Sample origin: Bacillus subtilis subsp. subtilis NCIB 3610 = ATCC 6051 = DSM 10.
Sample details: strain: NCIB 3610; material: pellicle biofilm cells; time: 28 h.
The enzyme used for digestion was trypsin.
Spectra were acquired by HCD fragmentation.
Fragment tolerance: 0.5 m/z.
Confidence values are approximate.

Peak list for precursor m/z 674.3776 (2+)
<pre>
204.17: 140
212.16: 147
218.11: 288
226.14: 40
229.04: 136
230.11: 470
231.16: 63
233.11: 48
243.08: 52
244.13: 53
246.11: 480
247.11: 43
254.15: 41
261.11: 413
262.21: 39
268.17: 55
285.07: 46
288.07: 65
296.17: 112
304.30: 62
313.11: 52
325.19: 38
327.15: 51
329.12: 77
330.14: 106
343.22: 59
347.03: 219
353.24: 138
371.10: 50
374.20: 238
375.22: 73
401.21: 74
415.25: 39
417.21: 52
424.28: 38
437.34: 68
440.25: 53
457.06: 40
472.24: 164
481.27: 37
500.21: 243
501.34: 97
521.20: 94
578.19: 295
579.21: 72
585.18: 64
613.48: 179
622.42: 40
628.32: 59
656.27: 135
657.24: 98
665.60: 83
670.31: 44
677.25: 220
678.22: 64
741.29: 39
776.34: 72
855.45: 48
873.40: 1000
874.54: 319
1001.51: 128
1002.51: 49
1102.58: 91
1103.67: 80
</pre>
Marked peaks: {"y2": 204.17, "y3": 261.11, "y4": 374.20, "y5": 521.20, "y6": 578.19, "y7": 677.25, "y8": 776.34, "y9": 873.40, "y9++": 437.34, "y10": 1001.51, "y11": 1102.58, "b2": 246.11, "b3": 347.03, "y3-H2O": 243.08, "y3-NH3": 244.13, "y9-H2O": 855.45, "b2-NH3": 229.04, "b3-H2O": 329.12, "b4-H2O": 457.06, "a2": 218.11, "parent-H2O++": 665.60, "y4 M+1": 375.22, "y6 M+1": 579.21, "y7 M+1": 678.22, "y9 M+1": 874.54, "y10 M+1": 1002.51, "y11 M+1": 1103.67}
Candidates, best first:
1. NMTKPVVGFIGGK (almost certain, 99%)
Calculated monoisotopic mass: 1346.7380 Da
Mass error: +1.9 ppm
Cleavages seen: 10 of 12
Organism: Bacillus subtilis
Neutral mass: 1346.741 Da
Cleavage: one end was not made by the enzyme
Stretches of unproven order: N1-M2, G12-K13